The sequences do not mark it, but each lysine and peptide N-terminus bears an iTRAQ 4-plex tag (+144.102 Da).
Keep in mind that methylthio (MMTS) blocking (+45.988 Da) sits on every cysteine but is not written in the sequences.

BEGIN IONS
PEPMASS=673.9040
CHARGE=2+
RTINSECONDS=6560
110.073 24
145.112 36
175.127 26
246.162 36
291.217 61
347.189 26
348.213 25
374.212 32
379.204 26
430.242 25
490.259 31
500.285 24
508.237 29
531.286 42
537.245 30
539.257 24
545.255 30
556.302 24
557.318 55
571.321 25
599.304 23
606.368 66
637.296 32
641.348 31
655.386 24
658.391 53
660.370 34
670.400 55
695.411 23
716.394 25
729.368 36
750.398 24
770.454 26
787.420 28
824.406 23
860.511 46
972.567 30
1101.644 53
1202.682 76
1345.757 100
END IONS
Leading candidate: TAGLSLTLALSR [0.90]
Chemical formula: C56[13C]3H107N16[15N]O18 | Error: -8.6 ppm | Matched intensity: 16% | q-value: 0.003 | Protein match: Dihydrolipoamide acetyltransferase component of pyruvate dehydrogenase complex (DN052_00385, A0A2W1KQM0) | Protein's organism: Acidithiobacillus ferrooxidans | Measured neutral mass: 1345.793 Da | Residues the ladder does not order: A2-G3, S5-A9, L10-R12
Peaks accounted for: 1101.64 (y11), 860.51 (y8), 246.16 (b1), 374.21 (b3), 972.57 (b9), 770.45 (b7-H2O)

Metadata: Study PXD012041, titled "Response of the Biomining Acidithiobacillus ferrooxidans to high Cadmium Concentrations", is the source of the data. The analysed material came from Acidithiobacillus ferrooxidans ATCC 53993. Sample details: strain: ATCC 53993; material: cells; itraq mix: control (114), adapted to 100 mM CdSO4 (115), 60 min shock in 75 mM CdSO4 (116). For digestion, trypsin was used. Spectra from TripleTOF 5600.